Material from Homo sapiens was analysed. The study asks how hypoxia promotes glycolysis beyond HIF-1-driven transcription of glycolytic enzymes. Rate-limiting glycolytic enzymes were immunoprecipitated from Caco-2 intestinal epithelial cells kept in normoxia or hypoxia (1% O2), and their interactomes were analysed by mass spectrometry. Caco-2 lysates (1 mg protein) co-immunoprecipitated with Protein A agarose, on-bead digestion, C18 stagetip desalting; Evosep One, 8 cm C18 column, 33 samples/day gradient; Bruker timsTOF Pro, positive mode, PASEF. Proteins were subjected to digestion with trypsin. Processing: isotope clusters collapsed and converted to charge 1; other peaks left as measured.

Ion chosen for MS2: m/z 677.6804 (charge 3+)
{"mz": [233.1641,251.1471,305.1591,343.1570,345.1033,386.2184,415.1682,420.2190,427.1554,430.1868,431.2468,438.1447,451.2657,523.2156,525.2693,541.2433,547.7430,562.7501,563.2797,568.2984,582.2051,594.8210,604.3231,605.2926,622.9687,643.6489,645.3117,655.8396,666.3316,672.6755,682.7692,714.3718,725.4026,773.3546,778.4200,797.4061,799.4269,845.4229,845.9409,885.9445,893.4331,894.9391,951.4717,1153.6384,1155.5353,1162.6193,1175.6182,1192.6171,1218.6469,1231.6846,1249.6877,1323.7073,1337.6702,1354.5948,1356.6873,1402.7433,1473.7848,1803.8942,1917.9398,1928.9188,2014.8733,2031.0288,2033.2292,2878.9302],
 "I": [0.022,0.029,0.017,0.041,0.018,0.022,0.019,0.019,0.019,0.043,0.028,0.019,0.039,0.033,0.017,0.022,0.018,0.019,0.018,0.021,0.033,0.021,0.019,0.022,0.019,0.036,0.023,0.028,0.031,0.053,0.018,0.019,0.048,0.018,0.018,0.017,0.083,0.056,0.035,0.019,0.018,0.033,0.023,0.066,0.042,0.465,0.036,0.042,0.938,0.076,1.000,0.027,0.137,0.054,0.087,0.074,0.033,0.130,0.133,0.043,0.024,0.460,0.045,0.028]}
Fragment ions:
  343.1570 b3+
  563.2797 b11++
  778.4200 y6+
  885.9445 b16++
  1402.7433 y12+
  1473.7848 y13+
  1803.8942 y16+
  1917.9398 y17+
  2031.0288 parent+
Peptide matches:
1. LNDSQAPKAD(me)AQQNKFNK | very weak
2. LNDSQAPK(me)ADAQQNKFNK | very weak
Precursor neutral mass: 2030.019 Da